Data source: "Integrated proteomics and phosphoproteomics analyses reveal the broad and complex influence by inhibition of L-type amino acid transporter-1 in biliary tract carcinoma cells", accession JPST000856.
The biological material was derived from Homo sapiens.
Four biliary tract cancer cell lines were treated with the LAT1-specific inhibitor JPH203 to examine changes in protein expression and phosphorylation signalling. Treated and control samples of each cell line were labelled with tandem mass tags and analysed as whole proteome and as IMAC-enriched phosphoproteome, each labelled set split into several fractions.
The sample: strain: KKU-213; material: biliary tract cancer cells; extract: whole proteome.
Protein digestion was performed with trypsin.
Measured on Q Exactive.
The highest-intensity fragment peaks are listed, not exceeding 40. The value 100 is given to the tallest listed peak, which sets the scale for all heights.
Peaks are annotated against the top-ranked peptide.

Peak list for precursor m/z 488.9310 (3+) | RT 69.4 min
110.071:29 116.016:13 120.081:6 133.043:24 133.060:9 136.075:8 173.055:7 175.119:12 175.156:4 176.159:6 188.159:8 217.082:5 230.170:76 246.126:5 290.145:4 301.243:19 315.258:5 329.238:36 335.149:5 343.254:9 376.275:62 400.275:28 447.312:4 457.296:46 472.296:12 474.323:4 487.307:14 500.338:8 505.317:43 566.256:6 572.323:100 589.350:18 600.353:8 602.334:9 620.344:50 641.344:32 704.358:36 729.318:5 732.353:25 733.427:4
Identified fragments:
ion	m/z
b4+	572.323
tag ion	230.170
y1+	376.275
y3+	620.344
b3+	457.296
y2+	505.317
a5+	704.358
b1+	329.238
b2+	400.275
b5+	732.353
immonium C(cam)	133.043
a1+	301.243
y2-H2O+	487.307
y3-H2O+	602.334
GD internal	173.055
y4+	733.427
Putative peptide: (+229.16)-VAGDC(+57.02)LDEK(+229.16), probability 99%
Mass error: +1.1 ppm; Intensity explained: 72%; Bond coverage: 8 of 8; Protein match: Leucine-rich repeat-containing protein 59 (LRRC59, Q96AG4); Position in protein: 127-135; Species: Homo sapiens